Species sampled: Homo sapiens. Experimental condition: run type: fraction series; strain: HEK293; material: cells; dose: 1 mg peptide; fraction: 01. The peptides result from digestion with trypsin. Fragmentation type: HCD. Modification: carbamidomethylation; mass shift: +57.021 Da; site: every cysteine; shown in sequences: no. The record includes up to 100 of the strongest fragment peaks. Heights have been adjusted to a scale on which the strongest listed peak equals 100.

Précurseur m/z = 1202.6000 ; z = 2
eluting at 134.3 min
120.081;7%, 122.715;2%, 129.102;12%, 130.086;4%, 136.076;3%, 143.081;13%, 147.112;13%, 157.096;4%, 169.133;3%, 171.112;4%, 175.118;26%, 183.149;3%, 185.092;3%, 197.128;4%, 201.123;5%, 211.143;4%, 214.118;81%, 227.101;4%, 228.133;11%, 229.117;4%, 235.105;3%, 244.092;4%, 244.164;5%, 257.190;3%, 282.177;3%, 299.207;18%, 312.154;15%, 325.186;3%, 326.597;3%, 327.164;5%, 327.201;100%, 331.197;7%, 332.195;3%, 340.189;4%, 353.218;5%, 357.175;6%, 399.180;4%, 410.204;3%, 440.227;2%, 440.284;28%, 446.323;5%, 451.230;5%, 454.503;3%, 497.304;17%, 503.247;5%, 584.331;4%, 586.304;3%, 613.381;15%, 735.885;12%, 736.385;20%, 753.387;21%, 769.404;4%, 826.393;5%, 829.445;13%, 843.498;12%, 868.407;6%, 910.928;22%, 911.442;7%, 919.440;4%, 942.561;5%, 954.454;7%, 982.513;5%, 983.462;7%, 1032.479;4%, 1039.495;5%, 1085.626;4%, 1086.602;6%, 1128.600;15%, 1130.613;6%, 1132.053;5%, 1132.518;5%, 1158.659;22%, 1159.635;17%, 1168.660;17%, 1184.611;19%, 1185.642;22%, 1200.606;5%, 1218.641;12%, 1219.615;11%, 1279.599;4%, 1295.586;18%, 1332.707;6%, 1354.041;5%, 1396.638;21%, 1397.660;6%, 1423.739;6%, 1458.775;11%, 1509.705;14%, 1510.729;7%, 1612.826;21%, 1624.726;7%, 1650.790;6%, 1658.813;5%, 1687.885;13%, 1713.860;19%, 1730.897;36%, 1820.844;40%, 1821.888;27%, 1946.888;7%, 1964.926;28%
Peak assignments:
m/z 147.11: y1 +K
m/z 244.16: y2 +P
m/z 331.20: y3 +S
m/z 503.25: y5 +GD
m/z 753.39: y7 +HL
m/z 868.41: y8 +D
m/z 1132.52: y10 +TY
m/z 1295.59: y11 +Y
m/z 1396.64: y12 +T
m/z 1509.71: y13 +L
m/z 1624.73: y14 +D
m/z 1820.84: y16 +PV
m/z 910.93: y16^2+
m/z 954.45: y17^2+ +S
m/z 1964.93: y18 +G
m/z 1039.50: y19^2+ +I
m/z 143.08: b1 +(carb)-V
m/z 214.12: b2 +A
m/z 327.20: b3 +L
m/z 440.28: b4 +I
m/z 497.30: b5 +G
m/z 584.33: b6 +S
m/z 129.10: y1-H2O
m/z 130.09: y1-NH3
m/z 1946.89: y18-H2O
m/z 299.21: a3
m/z 157.10: internal SP-CO
m/z 169.13: internal PV-CO
m/z 171.11: internal IG
m/z 185.09: internal SP
m/z 197.13: internal PV
m/z 201.12: internal DL-CO
m/z 229.12: internal DL
m/z 312.15: internal PVD
m/z 136.08: imm Y
Ranking:
1) (carb)-VALIGSPVDLTYTYDHLGDSPK [99%]
Formula: C108H166N26O36; Calculated mass: 2403.1958 Da; Source protein: NADH-ubiquinone oxidoreductase 75 kDa subunit, mitochondrial (NDUFS1, P28331); Order not shown by the fragments: P7-V8, T13-Y14, H16-L17, G18-D19